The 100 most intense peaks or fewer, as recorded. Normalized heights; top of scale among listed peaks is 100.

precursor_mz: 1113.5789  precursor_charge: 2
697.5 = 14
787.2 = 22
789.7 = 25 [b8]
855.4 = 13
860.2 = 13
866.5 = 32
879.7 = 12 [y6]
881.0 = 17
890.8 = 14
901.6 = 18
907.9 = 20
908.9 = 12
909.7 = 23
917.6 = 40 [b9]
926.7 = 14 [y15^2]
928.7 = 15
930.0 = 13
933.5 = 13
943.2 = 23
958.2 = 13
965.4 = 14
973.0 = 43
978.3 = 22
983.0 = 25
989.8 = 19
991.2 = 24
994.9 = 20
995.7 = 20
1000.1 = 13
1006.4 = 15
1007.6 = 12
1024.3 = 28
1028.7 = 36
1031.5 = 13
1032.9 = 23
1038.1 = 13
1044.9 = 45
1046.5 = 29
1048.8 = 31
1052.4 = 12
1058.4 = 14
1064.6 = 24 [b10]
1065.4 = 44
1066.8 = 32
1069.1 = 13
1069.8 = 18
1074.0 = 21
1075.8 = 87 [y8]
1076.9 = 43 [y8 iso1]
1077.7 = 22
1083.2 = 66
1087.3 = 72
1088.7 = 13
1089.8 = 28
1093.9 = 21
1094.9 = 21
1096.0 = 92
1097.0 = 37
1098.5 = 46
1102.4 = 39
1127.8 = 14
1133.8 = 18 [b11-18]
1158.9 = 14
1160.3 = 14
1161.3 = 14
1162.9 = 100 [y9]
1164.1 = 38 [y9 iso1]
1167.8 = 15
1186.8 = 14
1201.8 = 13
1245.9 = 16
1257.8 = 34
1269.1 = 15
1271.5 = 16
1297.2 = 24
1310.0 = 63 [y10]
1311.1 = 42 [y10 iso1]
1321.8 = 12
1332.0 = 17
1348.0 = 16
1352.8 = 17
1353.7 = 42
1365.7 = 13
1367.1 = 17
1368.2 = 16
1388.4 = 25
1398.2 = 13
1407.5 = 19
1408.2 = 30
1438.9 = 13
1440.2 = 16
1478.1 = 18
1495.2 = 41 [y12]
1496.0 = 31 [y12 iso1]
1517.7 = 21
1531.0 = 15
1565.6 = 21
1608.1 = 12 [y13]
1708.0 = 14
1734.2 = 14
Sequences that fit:
1. TTTADELGQFSPVFLW(+31.99)LLR (more likely than not)

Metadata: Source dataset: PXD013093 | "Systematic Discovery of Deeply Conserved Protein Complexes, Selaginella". Sample from Selaginella moellendorffii. Conditions of this sample: run type: fraction series; material: green tissue; extract: native protein extract, size exclusion chromatography; fraction: SEC fraction 06. The peptides result from digestion with trypsin. Spectra were acquired on Orbitrap Fusion Lumos. MS2 resolution: low (0.5 m/z tolerance).